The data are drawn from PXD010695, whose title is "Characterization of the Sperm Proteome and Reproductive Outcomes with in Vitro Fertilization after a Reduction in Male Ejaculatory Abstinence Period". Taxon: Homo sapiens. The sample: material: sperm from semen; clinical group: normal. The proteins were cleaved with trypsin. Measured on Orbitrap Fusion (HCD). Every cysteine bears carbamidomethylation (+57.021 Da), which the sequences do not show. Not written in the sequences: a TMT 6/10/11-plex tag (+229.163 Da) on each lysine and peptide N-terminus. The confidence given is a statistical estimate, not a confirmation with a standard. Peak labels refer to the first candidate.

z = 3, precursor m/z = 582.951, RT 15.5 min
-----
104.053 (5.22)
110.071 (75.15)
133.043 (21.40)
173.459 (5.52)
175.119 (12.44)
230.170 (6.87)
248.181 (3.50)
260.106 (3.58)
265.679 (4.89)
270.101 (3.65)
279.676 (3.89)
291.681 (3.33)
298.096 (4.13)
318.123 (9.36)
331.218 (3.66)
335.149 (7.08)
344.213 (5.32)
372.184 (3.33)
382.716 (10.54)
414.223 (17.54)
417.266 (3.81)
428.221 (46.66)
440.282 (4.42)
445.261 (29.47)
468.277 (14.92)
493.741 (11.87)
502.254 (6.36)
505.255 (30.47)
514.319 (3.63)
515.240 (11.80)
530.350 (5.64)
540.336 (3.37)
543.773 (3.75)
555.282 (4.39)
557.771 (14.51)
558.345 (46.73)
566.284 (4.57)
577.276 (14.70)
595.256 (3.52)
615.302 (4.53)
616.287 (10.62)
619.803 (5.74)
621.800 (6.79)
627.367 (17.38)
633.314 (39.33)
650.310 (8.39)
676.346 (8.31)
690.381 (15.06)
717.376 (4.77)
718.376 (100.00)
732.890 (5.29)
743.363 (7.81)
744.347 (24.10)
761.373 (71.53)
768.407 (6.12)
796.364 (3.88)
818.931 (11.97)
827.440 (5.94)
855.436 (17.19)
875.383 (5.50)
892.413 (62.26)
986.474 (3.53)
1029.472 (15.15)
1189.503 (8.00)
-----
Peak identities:
718.376,b4
110.071,imm(H)
761.373,y6
892.413,y7
558.345,b3
428.221,b5^2
633.314,y5
505.255,y4
445.261,b2
744.347,y6-NH3
133.043,imm(C(cam))
855.436,b5
1029.472,y8
690.381,a4
577.276,precursor-NH3^3
557.771,b7^2
175.119,y1
493.741,b6^2
515.240,y8^2
616.287,y5-NH3
318.123,y2-NH3
650.310,b9^2
1189.503,y9
335.149,y2
230.170,cleaved tag
621.800,b8^2
827.440,a5
530.350,a3
875.383,y7-NH3
344.213,b1
104.053,imm(M)
298.096,int CH
417.266,a2
270.101,int CH-CO
260.106,int MQ
986.474,b6
595.256,y9^2
540.336,b3-H2O
Best candidate: NTICHMQQGICR
Confidence: near certain
Modified residues: only the fixed ones
Monoisotopic mass: 1745.8327 Da
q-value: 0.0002
Observed mass: 1745.831 Da
Order taken from the database: none